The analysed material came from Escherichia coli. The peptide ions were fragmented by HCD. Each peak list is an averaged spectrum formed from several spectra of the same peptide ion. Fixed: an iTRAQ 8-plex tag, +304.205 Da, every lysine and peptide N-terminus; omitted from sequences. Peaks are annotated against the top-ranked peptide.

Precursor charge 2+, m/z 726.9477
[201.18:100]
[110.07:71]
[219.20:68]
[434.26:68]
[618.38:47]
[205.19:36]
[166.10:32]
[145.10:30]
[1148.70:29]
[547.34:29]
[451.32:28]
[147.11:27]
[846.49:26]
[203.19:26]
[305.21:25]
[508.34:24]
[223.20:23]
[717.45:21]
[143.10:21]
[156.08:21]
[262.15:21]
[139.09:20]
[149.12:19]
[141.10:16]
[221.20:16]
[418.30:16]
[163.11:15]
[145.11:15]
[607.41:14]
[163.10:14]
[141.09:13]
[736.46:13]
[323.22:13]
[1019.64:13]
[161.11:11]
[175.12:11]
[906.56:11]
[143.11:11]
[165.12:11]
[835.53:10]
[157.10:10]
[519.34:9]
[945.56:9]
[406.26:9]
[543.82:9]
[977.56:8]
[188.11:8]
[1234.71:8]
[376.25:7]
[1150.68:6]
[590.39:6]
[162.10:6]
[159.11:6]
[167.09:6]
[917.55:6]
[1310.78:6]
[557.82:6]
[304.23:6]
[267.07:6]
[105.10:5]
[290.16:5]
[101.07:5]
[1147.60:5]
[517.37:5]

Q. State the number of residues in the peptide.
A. Number of residues: 8.

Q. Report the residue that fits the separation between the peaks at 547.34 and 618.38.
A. Between the peaks lies a gap of 71.04, matching alanine (A), for which the residue mass is 71.04.

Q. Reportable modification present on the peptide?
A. None.

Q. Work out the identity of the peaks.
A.
- 434.26: b1
- 618.38: b3
- 547.34: b2
- 451.32: y1
- 846.49: b5
- 305.21: intact tag
- 508.34: y2
- 717.45: b4
- 607.41: y3
- 736.46: y4
- 1019.64: y7
- 906.56: y6
- 835.53: y5
- 519.34: a2
- 945.56: b6
- 406.26: a1
- 590.39: a3

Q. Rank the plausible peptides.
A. {"ELAVEVGK": 0.99}